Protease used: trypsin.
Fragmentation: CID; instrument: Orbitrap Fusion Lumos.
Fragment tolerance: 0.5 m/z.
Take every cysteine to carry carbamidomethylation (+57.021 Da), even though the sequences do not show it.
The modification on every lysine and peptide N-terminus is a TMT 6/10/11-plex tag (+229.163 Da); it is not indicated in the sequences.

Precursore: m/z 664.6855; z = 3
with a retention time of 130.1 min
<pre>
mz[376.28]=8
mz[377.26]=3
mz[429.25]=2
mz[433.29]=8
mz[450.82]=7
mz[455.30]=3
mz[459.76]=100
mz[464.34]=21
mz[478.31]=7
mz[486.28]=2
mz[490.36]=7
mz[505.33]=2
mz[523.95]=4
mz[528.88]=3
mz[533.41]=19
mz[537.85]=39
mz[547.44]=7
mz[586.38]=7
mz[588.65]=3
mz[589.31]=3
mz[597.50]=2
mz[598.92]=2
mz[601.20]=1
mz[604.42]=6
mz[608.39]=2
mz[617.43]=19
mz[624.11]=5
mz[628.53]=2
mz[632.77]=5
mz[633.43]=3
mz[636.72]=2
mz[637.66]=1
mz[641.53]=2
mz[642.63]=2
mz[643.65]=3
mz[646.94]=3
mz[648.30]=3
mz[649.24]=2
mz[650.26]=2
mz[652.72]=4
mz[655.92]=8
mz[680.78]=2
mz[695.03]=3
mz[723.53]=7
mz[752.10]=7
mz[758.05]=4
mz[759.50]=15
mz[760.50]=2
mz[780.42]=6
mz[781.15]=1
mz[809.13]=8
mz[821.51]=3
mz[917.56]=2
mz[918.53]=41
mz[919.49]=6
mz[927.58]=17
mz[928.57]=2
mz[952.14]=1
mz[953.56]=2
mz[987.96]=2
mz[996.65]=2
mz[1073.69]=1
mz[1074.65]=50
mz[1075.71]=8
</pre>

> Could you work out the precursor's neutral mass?
1991.035 Da, calculated as (m/z − 1.00728) × 3.

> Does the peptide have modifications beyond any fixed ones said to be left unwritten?
None.

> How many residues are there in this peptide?
A total of 16 residues.

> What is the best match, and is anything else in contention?
FTPPSPAFPCGGGGGK
Confidence: 0.99

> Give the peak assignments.
y1 (376.28), y2 (433.29), y8^2 (459.76), b7^2 (464.34), b2 (478.31), y3 (490.36), y9^2 (533.41), b8^2 (537.85), y5 (604.42), y11^2 (617.43), b11^2 (695.03), b12^2 (723.53), y14^2 (758.05), b5 (759.50), b5 M+1 (760.50), b14^2 (780.42), y7 (821.51), y8 (918.53), y8 M+1 (919.49), b7 (927.58), b7 M+1 (928.57), b8 (1074.65), b8 M+1 (1075.71)